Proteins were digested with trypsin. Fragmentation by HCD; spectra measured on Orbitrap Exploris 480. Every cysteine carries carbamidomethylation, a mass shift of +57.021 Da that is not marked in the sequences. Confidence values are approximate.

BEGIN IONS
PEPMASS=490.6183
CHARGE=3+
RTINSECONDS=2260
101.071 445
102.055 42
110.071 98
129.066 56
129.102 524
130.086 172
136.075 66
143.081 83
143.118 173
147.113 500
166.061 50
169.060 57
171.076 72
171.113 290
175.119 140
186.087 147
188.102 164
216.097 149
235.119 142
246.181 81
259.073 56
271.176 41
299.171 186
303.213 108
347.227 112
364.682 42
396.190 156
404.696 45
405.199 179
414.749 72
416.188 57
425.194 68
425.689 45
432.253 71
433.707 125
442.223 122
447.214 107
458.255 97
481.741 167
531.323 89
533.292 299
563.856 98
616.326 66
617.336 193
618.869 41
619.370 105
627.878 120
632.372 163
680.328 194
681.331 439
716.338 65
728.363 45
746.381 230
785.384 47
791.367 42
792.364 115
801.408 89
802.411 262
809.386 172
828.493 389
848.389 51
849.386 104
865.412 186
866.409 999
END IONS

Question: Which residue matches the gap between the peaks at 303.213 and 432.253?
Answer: A residue mass of 129.043, that of glutamate (E), matches the observed gap of 129.040.

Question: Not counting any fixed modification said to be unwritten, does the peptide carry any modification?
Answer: No, none to report.

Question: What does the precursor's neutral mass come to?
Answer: 1468.833 Da, where the mass equals 3 times (m/z − 1.00728).

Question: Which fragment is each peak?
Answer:
y1 +R 175.12
y2 +K 303.21
y3 +E 432.25
y4 +V 531.32
y5 +T 632.37
y7 +PV 828.49
y7^2+ 414.75
y11^2+ 627.88
b2 +NT 216.10
y11-H2O^2+ 618.87
y11-NH3^2+ 619.37
a2 188.10
Imm-Q 101.07
Imm-E 102.06

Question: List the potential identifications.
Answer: NTQGLKPVTVEKR, probability 99%
Probable second peptide in the scan: LGQM(+15.99)GETVK, 2+, precursor 489.75. Ions: y1 147.11, b2 171.11, y2 246.18, b3 299.17, y3 347.23, y5 533.29, y6 680.33, y8 865.41